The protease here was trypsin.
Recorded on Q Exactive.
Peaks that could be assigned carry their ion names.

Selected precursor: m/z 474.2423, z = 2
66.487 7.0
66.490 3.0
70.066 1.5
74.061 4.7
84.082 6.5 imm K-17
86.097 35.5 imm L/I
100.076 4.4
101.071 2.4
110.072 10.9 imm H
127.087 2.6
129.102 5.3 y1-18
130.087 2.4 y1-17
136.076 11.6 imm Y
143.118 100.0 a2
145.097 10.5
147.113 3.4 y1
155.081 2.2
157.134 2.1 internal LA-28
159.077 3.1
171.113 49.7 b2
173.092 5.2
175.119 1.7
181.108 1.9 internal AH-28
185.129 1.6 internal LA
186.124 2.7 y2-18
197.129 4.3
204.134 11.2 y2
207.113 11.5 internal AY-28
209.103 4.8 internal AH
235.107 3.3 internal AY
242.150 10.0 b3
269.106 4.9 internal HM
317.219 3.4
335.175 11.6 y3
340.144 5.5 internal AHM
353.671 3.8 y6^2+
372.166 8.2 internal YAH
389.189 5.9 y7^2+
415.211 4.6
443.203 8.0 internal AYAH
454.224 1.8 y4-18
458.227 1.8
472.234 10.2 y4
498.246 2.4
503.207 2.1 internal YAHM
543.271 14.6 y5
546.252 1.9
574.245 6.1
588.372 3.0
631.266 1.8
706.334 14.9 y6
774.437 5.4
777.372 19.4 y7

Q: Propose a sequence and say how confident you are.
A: GLAYAHMGK, very high